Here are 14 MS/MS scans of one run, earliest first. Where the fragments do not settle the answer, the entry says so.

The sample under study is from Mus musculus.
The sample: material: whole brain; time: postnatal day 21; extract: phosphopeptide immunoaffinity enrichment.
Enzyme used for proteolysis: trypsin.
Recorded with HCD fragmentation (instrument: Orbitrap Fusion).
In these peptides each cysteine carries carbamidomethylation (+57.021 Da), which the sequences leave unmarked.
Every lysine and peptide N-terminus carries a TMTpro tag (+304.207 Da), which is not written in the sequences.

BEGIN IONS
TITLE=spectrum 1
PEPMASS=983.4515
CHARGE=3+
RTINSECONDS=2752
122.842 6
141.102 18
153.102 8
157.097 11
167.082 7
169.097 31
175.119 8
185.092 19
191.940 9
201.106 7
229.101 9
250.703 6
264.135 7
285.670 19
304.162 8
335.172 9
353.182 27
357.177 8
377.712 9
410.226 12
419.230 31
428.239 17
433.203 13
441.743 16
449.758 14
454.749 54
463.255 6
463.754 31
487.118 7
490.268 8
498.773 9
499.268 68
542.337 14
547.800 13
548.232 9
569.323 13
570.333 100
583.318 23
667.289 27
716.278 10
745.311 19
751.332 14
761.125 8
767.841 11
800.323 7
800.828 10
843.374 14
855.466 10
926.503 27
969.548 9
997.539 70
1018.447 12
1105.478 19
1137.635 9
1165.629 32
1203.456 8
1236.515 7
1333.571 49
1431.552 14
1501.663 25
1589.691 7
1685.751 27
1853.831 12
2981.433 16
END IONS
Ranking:
- GHAPSTAAPAPSPAPMSSSVQS(ph)DEER	80%
- GHAPSTAAPAPSPAPMSSS(ph)VQSDEER	10%
- GHAPSTAAPAPSPAPMSS(ph)SVQSDEER	5%
The fragments leave the site open.
Source protein: Transmembrane protein 163 (Tmem163, Q8C996)
Ions assigned (first sequence): 570.33 is b3+ | 997.54 is b8+ | 499.27 is b8++ | 454.75 is b7-H2O++ | 1333.57 is y12-H3PO4+ | 1165.63 is b10+ | 169.10 is internal-AP | 463.75 is b7++ | 419.23 is b6-H2O++ | 353.18 is internal-PAPS | 1685.75 is y16-H3PO4+ | 926.50 is b7+ | 667.29 is y12-H3PO4++ | 1501.66 is y14-H3PO4+ | 583.32 is b10++ | 285.67 is b3++ | 185.09 is internal-PS | 1105.48 is y10-H3PO4+ | 745.31 is y6-H3PO4+ | 141.10 is internal-AP-CO | 428.24 is b6++ | 751.33 is y14-H3PO4++ | 1431.55 is y12+ | 542.34 is a3+ | 843.37 is y16-H3PO4++ | 433.20 is y3+ | 547.80 is b9++ | 1018.45 is y9-H3PO4+ | 1853.83 is y18-H3PO4+ | 157.10 is internal-PS-CO | 855.47 is b6+ | 716.28 is y12++ | 800.83 is y14++ 13C | 377.71 is b5++ | 548.23 is y4+ | 229.10 is internal-PM | 1137.64 is a10+ | 969.55 is a8+ | 304.16 is y2+ | 1203.46 is y10+ | 357.18 is internal-APST | 490.27 is b8-H2O++ | 175.12 is y1+ | 201.11 is internal-PM-CO | 167.08 is internal-PS-H2O | 800.32 is y14++ | 1236.52 is y11-H3PO4+

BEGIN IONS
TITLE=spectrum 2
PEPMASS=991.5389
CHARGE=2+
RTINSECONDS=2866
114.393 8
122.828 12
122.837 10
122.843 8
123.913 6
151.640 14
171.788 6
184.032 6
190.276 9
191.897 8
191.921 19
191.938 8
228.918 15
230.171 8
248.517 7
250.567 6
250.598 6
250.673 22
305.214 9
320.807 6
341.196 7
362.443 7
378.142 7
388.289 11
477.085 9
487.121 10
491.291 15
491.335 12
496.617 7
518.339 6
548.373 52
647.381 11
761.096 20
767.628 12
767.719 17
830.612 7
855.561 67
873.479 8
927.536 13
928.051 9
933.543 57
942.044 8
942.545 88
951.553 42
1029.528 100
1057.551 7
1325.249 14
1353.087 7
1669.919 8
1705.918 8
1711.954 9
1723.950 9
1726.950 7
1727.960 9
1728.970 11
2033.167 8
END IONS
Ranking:
- GREPESS(ph)PPLPK	80%
- GREPES(ph)SPPLPK	10%
The fragments leave the site open.
Source protein: PH domain leucine-rich repeat-containing protein phosphatase 2 (Phlpp2, Q8BXA7)
Ions assigned (first sequence): 1029.53 is b7-H3PO4+ | 942.55 is precursor-H3PO4++ | 855.56 is y5+ | 548.37 is y2+ | 647.38 is b3+ | 305.21 is cleaved tag | 873.48 is b5+ | 518.34 is b2+

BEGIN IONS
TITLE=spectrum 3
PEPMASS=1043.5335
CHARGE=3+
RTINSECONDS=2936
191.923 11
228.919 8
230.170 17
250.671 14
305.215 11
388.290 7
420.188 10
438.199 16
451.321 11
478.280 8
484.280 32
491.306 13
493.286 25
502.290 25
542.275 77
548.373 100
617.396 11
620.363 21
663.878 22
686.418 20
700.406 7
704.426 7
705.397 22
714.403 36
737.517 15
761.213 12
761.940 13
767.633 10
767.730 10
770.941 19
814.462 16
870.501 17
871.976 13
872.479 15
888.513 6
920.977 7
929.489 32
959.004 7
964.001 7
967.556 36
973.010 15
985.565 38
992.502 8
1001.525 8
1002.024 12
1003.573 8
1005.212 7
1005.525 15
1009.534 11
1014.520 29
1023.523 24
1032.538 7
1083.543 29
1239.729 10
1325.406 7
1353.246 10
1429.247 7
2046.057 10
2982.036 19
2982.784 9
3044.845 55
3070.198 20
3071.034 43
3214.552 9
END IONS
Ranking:
- KSASQESTLSDDSTPPSSS(ph)PK	90%
- KSASQESTLSDDSTPPSS(ph)SPK	5%
The fragments leave the site open.
Theoretical neutral mass: 3127.5744 Da; Precursor mass error: +1.4 ppm; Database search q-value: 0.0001; Source protein: Sterile alpha motif domain-containing protein 14 (Samd14, Q8K070)
Ions assigned (first sequence): 548.37 is y2+ | 542.28 is y7++ | 985.57 is y7-H3PO4+ | 714.40 is b8++ | 929.49 is b12++ | 1014.52 is b14-H2O++ | 1083.54 is y7+ | 493.29 is y7-H3PO4++ | 1023.52 is b14++ | 705.40 is b8-H2O++ | 663.88 is b7++ | 620.36 is b6++ | 770.94 is b9++ | 814.46 is b10++ | 872.48 is b11++ 13C | 737.52 is b1+ | 973.01 is b13++ | 761.94 is b9-H2O++ | 871.98 is b11++ | 305.22 is cleaved tag | 451.32 is y1+ | 617.40 is y3-H3PO4+ | 1239.73 is b6+ | 2046.06 is b14+ | 964.00 is b13-H2O++ | 920.98 is b12-NH3++ | 704.43 is y4-H3PO4+ | 888.51 is y6-H3PO4+

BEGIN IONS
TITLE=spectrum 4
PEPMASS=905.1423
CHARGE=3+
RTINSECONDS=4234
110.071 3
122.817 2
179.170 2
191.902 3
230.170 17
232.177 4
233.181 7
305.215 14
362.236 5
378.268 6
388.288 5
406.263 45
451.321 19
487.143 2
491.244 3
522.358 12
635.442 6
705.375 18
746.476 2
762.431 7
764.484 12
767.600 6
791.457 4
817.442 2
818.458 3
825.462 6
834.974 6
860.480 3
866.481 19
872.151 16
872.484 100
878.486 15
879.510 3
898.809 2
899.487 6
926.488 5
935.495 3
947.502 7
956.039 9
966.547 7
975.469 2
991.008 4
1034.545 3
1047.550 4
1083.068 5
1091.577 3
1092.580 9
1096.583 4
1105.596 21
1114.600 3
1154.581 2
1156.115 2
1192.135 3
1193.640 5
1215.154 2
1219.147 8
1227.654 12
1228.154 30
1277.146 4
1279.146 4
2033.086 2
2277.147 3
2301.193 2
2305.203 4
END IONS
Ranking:
- TPSDLESGKGS(ph)SDELAK	98%
Theoretical neutral mass: 2712.4041 Da; Precursor mass error: +0.4 ppm; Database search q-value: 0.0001; Source protein: Transmembrane protein 215 (Tmem215, A7E1Z1)
Ions assigned: 872.48 is precursor-H3PO4+++ | 406.26 is b1+ | 1105.60 is y16-H3PO4++ | 451.32 is y1+ | 705.38 is b4+ | 305.22 is cleaved tag | 764.48 is y4+ | 522.36 is y2+ | 1092.58 is y8-H3PO4+ | 956.04 is y13-H3PO4++ | 966.55 is y6+ | 762.43 is b9++ | 947.50 is b6+ | 635.44 is y3+ | 378.27 is a1+ | 834.97 is y11-H3PO4++ | 926.49 is b13-H3PO4++ | 1083.07 is b16-H3PO4++ | 791.46 is y10-H3PO4++ | 991.01 is b14-H3PO4++ | 1047.55 is b15-H3PO4++ | 818.46 is b5+ | 879.51 is y5+ | 746.48 is y4-H2O+ | 1154.58 is y16++ | 975.47 is b13++

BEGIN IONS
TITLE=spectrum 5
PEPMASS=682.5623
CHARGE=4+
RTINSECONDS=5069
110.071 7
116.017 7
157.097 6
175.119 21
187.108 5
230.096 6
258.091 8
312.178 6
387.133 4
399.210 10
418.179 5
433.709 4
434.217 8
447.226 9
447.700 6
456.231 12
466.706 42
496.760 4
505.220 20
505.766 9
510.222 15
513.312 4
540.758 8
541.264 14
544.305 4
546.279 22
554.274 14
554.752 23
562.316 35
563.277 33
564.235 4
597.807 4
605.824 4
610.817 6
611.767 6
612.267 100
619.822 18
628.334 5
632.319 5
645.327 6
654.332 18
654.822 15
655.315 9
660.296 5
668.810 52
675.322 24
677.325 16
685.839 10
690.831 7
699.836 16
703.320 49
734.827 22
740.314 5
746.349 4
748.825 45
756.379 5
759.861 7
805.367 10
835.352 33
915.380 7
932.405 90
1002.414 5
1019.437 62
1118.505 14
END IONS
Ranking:
- S(ph)TSPHDVDLCLVSPCEFSHR	65%
- STS(ph)PHDVDLCLVSPCEFSHR	25%
- ST(ph)SPHDVDLCLVSPCEFSHR	5%
The fragments leave the site open.
Source protein: Microtubule-associated protein 1S (Map1s, Q8C052)
Ions assigned (first sequence): 612.27 is b8++ | 932.41 is y7+ | 1019.44 is y8+ | 668.81 is b9++ | 748.83 is b10++ | 466.71 is y7++ | 562.32 is b3-H3PO4+ | 835.35 is y6+ | 563.28 is b8-H3PO4++ | 675.32 is y5+ | 554.75 is b7++ | 546.28 is y4+ | 175.12 is y1+ | 505.22 is b6++ | 619.82 is b9-H3PO4++ | 677.33 is internal-PHDVDL | 699.84 is b10-H3PO4++ | 510.22 is y8++ | 1118.51 is y9+ | 456.23 is b6-H3PO4++ | 805.37 is b11++ | 399.21 is y3+ | 505.77 is b7-H3PO4++ | 258.09 is internal-PC | 110.07 is immonium H | 915.38 is y7-NH3+ | 230.10 is internal-PC-CO | 312.18 is y2+ | 187.11 is internal-VS | 1002.41 is y8-NH3+ | 756.38 is b11-H3PO4++ | 418.18 is y6++ | 660.30 is b3+ | 387.13 is internal-PCE

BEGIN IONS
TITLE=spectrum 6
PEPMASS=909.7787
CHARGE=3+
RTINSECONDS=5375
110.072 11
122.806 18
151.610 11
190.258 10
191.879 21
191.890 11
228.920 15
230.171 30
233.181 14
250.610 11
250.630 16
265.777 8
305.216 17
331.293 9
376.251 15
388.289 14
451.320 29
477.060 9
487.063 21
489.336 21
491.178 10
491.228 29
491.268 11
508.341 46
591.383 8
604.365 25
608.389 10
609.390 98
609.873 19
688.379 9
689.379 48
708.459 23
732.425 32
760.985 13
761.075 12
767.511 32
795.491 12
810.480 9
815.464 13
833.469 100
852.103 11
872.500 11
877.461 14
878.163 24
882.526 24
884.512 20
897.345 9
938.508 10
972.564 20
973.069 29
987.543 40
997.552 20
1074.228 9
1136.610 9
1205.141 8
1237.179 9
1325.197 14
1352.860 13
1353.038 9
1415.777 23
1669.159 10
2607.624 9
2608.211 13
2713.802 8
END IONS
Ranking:
- ALDQTPGSS(ph)M(ox)DNLDSSVTGK	70%
- ALDQTPGS(ph)SM(ox)DNLDSSVTGK	25%
The fragments leave the site open.
Source protein: Roundabout homolog 2 (Robo2, Q7TPD3)
Ions assigned (first sequence): 833.47 is b5+ | 609.39 is y3+ | 508.34 is y2+ | 987.54 is b7+ | 732.43 is b4+ | 451.32 is y1+ | 604.37 is b3+ | 882.53 is y6+ | 708.46 is y4+ | 489.34 is b2+ | 997.55 is y7+ | 305.22 is cleaved tag | 376.25 is b1+ | 815.46 is b5-H2O+ | 795.49 is y5+ | 591.38 is y3-H2O+

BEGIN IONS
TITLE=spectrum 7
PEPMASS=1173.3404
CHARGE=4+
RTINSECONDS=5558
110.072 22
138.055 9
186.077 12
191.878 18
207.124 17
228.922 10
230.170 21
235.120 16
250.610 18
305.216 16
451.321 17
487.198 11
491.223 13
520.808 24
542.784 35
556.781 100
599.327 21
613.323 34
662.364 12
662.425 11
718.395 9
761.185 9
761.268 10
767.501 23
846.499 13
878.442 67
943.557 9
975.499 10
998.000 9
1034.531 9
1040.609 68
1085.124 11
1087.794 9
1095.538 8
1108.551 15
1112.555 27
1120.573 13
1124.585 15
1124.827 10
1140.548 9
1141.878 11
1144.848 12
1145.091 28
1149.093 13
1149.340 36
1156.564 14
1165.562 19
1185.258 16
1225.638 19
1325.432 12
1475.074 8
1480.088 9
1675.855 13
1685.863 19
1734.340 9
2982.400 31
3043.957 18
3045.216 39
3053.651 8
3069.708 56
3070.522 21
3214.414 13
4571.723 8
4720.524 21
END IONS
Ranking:
- IEDSEPHIPLIDDTDAEDDAPTKRNSS(ph)PPPSPNK	70%
- IEDSEPHIPLIDDTDAEDDAPTKRNS(ph)SPPPSPNK	10%
- IEDSEPHIPLIDDTDAEDDAPT(ph)KRNSSPPPSPNK	5%
The fragments leave the site open.
Source protein: Plasma membrane calcium-transporting ATPase 1 (Atp2b1, G5E829)
Ions assigned (first sequence): 556.78 is b7++ | 1040.61 is y7+ | 878.44 is b5+ | 613.32 is b8++ | 1112.56 is b7+ | 520.81 is y7++ | 110.07 is immonium H | 1225.64 is b8+ | 451.32 is y1+ | 305.22 is cleaved tag | 846.50 is y5+ | 662.36 is b3+ | 662.43 is y3+ | 975.50 is b6+ | 943.56 is y6+ | 998.00 is b15++ | 718.40 is b10++

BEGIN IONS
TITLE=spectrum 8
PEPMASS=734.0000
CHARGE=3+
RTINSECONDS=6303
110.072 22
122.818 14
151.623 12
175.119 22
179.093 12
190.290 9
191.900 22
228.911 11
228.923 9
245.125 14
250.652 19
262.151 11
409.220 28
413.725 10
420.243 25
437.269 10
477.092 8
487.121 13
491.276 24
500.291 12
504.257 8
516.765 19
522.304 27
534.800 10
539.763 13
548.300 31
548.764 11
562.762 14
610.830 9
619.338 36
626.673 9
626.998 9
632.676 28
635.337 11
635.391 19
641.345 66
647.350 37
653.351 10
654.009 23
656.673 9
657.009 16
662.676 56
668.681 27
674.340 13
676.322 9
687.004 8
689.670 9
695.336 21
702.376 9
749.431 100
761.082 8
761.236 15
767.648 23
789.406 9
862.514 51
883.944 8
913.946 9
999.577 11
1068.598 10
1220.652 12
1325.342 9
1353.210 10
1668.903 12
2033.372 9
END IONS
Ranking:
- DQATS(ph)M(ox)S(ph)HINLLFSR	65%
- DQAT(ph)SM(ox)S(ph)HINLLFSR	35%
The fragments leave the site open.
Source protein: Family with sequence similarity 171, member A1 (Fam171a1, A2ATK9)
Ions assigned (first sequence): 749.43 is y6+ | 862.51 is y7+ | 619.34 is b3+ | 548.30 is b2+ | 409.22 is y3+ | 522.30 is y4+ | 420.24 is b1+ | 110.07 is immonium H | 175.12 is y1+ | 635.39 is y5+ | 245.13 is y2-NH3+ | 500.29 is y8++ | 999.58 is y8+ | 262.15 is y2+ | 534.80 is y9-H3PO4++ | 1068.60 is y9-H3PO4+ | 789.41 is b5-H3PO4+ | 702.38 is b4-H2O+

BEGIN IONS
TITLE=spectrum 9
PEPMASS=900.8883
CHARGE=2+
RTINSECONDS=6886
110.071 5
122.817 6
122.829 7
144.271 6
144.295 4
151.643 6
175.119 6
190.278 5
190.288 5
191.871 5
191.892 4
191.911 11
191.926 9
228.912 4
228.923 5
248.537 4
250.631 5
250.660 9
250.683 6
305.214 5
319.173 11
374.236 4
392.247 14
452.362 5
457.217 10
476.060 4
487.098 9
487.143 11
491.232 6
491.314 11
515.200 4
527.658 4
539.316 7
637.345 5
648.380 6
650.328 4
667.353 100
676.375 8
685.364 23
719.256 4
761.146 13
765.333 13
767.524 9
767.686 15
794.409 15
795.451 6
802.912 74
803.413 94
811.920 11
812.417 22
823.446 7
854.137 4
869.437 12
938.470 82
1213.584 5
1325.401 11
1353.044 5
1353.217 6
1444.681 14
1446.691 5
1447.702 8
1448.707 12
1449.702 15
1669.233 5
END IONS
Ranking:
- SFHFDPLS(ph)S(ph)GSR	90%
Theoretical neutral mass: 1799.7606 Da; Precursor mass error: +0.8 ppm; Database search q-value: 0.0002; Source protein: Palmitoyltransferase ZDHHC5 (Zdhhc5, Q8VDZ4)
Ions assigned: 938.47 is b5+ | 392.25 is b1+ | 765.33 is y7-H3PO4+ | 319.17 is y3+ | 676.38 is b3+ | 823.45 is b4+ | 539.32 is b2+ | 175.12 is y1+ | 648.38 is a3+ | 795.45 is a4+ | 305.21 is cleaved tag | 110.07 is immonium H

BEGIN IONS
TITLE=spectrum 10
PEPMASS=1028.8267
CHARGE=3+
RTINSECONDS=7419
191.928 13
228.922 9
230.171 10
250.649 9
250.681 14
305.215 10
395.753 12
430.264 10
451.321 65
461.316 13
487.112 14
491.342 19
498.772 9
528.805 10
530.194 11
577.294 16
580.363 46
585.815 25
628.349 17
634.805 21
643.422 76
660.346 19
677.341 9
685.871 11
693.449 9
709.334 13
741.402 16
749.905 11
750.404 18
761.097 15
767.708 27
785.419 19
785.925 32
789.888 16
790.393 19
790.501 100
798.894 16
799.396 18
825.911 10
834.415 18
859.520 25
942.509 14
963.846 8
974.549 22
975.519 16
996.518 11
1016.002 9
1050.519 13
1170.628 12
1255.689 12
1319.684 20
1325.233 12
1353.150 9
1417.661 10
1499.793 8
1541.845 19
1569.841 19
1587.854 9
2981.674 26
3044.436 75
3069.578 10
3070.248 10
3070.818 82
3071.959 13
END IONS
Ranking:
- RLS(ph)PWEDLSQAPTM(ox)DS(ph)PLEK	99%
Theoretical neutral mass: 3083.4573 Da; Precursor mass error: +0.3 ppm; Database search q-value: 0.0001; Source protein: Phospholipid phosphatase-related protein type 2 (Plppr2, Q8VCY8)
Ions assigned: 790.50 is y4+ | 643.42 is b3-H3PO4+ | 451.32 is y1+ | 580.36 is y2+ | 785.93 is b11-H3PO4++ 13C | 585.82 is b7-H3PO4++ | 859.52 is y5-H3PO4+ | 974.55 is y6-H3PO4+ | 634.81 is b7++ | 1319.68 is y9-H3PO4+ | 790.39 is b10-H2O++ 13C | 1569.84 is b11-H3PO4+ | 660.35 is y9-H3PO4++ | 785.42 is b11-H3PO4++ | 799.40 is b10++ 13C | 750.40 is b10-H3PO4++ 13C | 834.42 is b11++ | 789.89 is b10-H2O++ | 741.40 is b3+ | 798.89 is b10++ | 577.29 is b6++ | 461.32 is b1+ | 709.33 is y9++ | 395.75 is y4++ | 1170.63 is b7-H3PO4+ | 749.91 is b10-H3PO4++ | 685.87 is b9-H3PO4++ | 430.26 is y5-H3PO4++ | 1417.66 is y9+ | 305.22 is cleaved tag | 693.45 is y3+

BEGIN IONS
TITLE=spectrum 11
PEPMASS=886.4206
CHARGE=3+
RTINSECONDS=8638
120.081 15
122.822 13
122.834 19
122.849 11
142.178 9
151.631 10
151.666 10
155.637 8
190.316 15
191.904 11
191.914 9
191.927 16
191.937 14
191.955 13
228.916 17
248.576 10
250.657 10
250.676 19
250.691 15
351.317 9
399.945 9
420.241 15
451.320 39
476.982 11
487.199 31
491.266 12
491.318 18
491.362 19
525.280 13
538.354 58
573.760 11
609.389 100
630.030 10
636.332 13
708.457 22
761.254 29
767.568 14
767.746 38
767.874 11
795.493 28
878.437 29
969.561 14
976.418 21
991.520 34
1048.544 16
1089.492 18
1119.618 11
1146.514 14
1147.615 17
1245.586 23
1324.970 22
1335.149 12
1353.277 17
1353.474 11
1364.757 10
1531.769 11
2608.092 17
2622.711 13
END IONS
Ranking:
- DFS(ph)GAGGIGVFS(ph)ESSSVASK	85%
- DFS(ph)GAGGIGVFSES(ph)SSVASK	5%
- DFS(ph)GAGGIGVFSESS(ph)SVASK	5%
The fragments leave the site open.
Theoretical neutral mass: 2656.2320 Da; Precursor mass error: +3.0 ppm; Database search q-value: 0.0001; Source protein: Sodium channel protein type 2 subunit alpha (Scn2a, B1AWN6)
Ions assigned (first sequence): 609.39 is y3+ | 538.35 is y2+ | 451.32 is y1+ | 991.52 is b8-H3PO4+ | 878.44 is b7-H3PO4+ | 795.49 is y5+ | 1245.59 is b10+ | 708.46 is y4+ | 976.42 is b7+ | 1089.49 is b8+ | 1147.62 is b10-H3PO4+ | 1048.54 is b9-H3PO4+ | 120.08 is immonium F | 420.24 is b1+ | 969.56 is y7+ | 1146.51 is b9+ | 636.33 is b3-H3PO4+

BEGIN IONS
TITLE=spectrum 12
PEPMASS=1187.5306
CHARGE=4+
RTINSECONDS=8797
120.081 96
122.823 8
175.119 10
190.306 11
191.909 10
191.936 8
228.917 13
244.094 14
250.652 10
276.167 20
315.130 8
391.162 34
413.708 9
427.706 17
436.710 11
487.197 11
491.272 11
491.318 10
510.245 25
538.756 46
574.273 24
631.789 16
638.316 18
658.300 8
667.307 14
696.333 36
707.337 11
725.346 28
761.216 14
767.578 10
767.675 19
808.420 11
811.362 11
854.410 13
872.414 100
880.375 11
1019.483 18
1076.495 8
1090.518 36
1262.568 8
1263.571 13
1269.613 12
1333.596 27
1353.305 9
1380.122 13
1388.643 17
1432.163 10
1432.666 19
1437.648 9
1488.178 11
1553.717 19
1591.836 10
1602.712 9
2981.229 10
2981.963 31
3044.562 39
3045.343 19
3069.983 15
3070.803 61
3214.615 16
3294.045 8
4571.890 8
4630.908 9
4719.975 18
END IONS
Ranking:
- M(ox)ADSFFGADAILESPDDFSQHDQDKS(ph)PLS(ph)DSGFETR	65%
- M(ox)ADSFFGADAILES(ph)PDDFSQHDQDKSPLS(ph)DSGFETR	15%
- M(ox)ADSFFGADAILESPDDFS(ph)QHDQDKSPLS(ph)DSGFETR	5%
The fragments leave the site open.
Source protein: 480-kDa ankyrinG (Ank3, W6PPR4)
Ions assigned (first sequence): 872.41 is b5+ | 120.08 is immonium F | 696.33 is y6+ | 1090.52 is y10-H3PO4+ | 391.16 is internal-FGAD | 725.35 is b4+ | 1333.60 is b10+ | 276.17 is y2+ | 638.32 is b3+ | 1019.48 is b6+ | 244.09 is internal-GAD | 1263.57 is b9+ 13C | 854.41 is b5-H2O+ | 1269.61 is b10-CH4SO+ | 811.36 is y7+ | 808.42 is b5-CH4SO+ | 880.38 is y8-H3PO4+ | 707.34 is b4-H2O+ | 175.12 is y1+ | 1262.57 is b9+ | 1076.50 is b7+ | 315.13 is internal-GADA

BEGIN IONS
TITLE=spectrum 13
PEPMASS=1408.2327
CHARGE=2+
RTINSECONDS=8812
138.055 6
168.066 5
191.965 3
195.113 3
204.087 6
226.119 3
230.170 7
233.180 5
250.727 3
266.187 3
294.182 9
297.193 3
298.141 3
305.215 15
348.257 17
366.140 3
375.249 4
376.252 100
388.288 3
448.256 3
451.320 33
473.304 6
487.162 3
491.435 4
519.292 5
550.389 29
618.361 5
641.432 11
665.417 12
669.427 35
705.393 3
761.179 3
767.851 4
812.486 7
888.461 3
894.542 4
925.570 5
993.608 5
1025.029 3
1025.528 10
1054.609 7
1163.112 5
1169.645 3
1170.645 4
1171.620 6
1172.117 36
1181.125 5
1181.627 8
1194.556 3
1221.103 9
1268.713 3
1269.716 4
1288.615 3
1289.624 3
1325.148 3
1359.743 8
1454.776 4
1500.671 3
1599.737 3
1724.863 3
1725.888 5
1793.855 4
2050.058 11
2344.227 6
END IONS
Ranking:
- APPVPGAVS(ph)GGSGEVDELFDVK	50%
- APPVPGAVSGGS(ph)GEVDELFDVK	50%
The fragments leave the site open.
Source protein: Coatomer subunit epsilon (Cope, O89079)
Ions assigned (first sequence): 376.25 is b1+ | 669.43 is b4+ | 451.32 is y1+ | 550.39 is y2+ | 348.26 is a1+ | 305.22 is cleaved tag | 665.42 is y3+ | 641.43 is a4+ | 294.18 is internal-PPV | 1054.61 is y6+ | 812.49 is y4+ | 473.30 is b2+ | 1171.62 is y21-H3PO4++ | 993.61 is b8+ | 519.29 is internal-PPVPGA | 925.57 is y5+ | 1170.65 is y7+ 13C | 1454.78 is y10+ | 894.54 is b7+ | 1269.72 is y8+ 13C | 195.11 is internal-PP | 1025.03 is y18-H3PO4++ | 1169.65 is y7+ | 1724.86 is y14-H3PO4+ | 226.12 is internal-PGA | 1268.71 is y8+ | 448.26 is internal-PPVPG

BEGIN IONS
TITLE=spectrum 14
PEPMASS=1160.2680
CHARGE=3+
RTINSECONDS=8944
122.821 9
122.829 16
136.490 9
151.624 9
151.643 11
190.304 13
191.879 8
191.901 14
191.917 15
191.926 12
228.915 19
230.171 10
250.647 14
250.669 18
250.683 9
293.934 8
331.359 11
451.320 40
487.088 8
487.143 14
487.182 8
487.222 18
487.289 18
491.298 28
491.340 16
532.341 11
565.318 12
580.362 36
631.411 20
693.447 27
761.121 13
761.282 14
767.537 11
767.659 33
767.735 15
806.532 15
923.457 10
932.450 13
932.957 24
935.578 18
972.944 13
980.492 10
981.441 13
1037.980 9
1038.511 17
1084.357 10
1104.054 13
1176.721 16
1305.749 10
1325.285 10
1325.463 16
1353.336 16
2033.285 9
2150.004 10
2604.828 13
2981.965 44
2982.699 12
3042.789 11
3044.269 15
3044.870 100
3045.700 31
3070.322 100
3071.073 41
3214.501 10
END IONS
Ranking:
- RLSNGS(ph)IDSTDDTSQIVELQELLEK	50%
- RLS(ph)NGSIDSTDDTSQIVELQELLEK	20%
- RLSNGSIDSTDDTS(ph)QIVELQELLEK	5%
The fragments leave the site open.
Ions assigned (first sequence): 451.32 is y1+ | 580.36 is y2+ | 693.45 is y3+ | 932.96 is b15-H3PO4++ 13C | 935.58 is y5+ | 1176.72 is y7+ | 806.53 is y4+ | 932.45 is b15-H3PO4++ | 981.44 is b15++ | 565.32 is b8-H3PO4++ | 1305.75 is y8+ | 1037.98 is b16++